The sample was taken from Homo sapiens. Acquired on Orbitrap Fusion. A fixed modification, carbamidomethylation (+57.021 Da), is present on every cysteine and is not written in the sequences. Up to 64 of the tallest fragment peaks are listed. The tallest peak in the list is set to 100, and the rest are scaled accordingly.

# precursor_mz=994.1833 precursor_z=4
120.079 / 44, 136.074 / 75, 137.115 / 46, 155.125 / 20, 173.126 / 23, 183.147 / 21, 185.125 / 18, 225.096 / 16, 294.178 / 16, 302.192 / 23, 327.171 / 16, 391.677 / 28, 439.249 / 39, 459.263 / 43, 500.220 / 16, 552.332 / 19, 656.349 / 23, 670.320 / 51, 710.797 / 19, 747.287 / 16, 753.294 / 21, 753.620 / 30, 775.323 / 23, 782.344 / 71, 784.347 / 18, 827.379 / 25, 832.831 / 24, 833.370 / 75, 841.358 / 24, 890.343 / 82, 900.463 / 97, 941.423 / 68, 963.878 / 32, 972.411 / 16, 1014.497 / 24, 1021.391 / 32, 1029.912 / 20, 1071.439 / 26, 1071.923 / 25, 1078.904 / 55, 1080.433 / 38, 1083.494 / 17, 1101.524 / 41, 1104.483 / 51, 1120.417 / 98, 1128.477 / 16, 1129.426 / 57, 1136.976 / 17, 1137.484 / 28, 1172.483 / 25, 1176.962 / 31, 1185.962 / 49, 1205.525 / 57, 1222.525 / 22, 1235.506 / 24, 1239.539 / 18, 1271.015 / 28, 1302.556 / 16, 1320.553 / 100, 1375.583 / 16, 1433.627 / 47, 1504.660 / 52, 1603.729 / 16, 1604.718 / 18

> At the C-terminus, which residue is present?
Lysine (K)

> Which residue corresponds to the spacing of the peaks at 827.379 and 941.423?
They sit 114.044 apart, and that matches asparagine (N) (residue mass 114.043).

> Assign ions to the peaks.
| m/z | ion |
|---|---|
| 120.079 | imm F |
| 136.074 | imm Y |
| 137.115 | y1-18 |
| 155.125 | y1 |
| 185.125 | int. AI |
| 302.192 | y2 |
| 391.677 | b6^2 |
| 439.249 | y3 |
| 459.263 | b4-98 |
| 552.332 | y4 |
| 710.797 | b12^2 |
| 753.294 | b19^3 |
| 753.620 | b19^3+i |
| 775.323 | b13^2 |
| 782.344 | b6 |
| 827.379 | y6 |
| 832.831 | b14^2 |
| 841.358 | b15-98^2 |
| 890.343 | b15^2 |
| 941.423 | y7 |
| 963.878 | b16^2 |
| 972.411 | b17-98^2 |
| 1021.391 | b17^2 |
| 1029.912 | b18-98^2 |
| 1078.904 | b18^2 |
| 1080.433 | b19-98^2 |
| 1104.483 | y8 |
| 1120.417 | b19-18^2 |
| 1129.426 | b19^2 |
| 1136.976 | b20-98^2 |
| 1137.484 | b20-98^2+i |
| 1176.962 | b20-18^2 |
| 1185.962 | b20^2 |
| 1205.525 | y9 |
| 1235.506 | b21^2 |
| 1271.015 | b22^2 |
| 1302.556 | y10-18 |
| 1320.553 | y10 |
| 1433.627 | y11 |
| 1504.660 | y12 |
| 1603.729 | y13 |
| 1604.718 | y13+i |

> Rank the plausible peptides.
R(+10.01)GR(+10.01)S(+79.97)PQPPAEEDEDDFDDTLVAIDTYNCDLHFK(+8.01) (almost certain)